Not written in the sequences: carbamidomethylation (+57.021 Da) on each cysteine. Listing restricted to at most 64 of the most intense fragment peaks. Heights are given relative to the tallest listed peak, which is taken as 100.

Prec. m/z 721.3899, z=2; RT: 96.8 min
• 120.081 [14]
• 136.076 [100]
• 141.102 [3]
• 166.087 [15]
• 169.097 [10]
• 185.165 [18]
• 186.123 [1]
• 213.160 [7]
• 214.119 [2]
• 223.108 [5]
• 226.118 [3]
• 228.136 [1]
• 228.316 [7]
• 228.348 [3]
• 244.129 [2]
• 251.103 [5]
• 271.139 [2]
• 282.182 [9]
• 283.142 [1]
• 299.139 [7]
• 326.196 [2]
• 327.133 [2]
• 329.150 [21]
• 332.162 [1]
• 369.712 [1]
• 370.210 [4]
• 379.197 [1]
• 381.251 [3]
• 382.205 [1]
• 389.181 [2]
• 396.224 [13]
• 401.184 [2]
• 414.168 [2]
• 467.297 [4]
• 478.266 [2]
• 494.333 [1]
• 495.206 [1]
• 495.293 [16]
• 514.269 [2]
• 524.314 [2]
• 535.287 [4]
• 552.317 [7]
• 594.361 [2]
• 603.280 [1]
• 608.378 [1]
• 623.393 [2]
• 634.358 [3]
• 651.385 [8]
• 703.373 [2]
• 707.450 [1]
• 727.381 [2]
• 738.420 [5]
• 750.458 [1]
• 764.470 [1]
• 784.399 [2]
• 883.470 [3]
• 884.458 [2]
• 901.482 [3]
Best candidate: VIPAINVGVSYYF (0.99)
Mods: none | Chemical formula: C71H104N14O18 | Calculated monoisotopic mass: 1440.7653 Da | Explained intensity: 79% | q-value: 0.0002 | Source protein: Outer membrane protein beta-barrel domain-containing protein (NCTC10529_01693, A0AAX2J7N4) | Order not fixed by the main ion series: V1-I2, P3-A4, V9-Y11
What each peak is: imm(F) (120.081), imm(Y) (136.076), internal-PA-CO (141.102), y1 (166.087), internal-PA (169.097), a2 (185.165), internal-NV-CO (186.123), b2 (213.160), internal-NV (214.119), internal-SY-CO (223.108), internal-GVS-H2O (226.118), internal-IN (228.136), internal-GVS (244.129), internal-SY (251.103), internal-NVG (271.139), internal-IPA (282.182), internal-YY-CO (299.139), internal-YY (327.133), y2 (329.150), internal-NVGV (370.210), b4 (381.251), internal-PAIN (396.224), internal-SYY (414.168), b5 (494.333), internal-PAINV (495.293), internal-PAINVG (552.317), b6 (608.378), b7 (707.450), b8 (764.470)

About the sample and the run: The biological material was derived from Kingella kingae PYKK081. The digest was prepared with trypsin. Mass spectrometer: Orbitrap Exploris 480.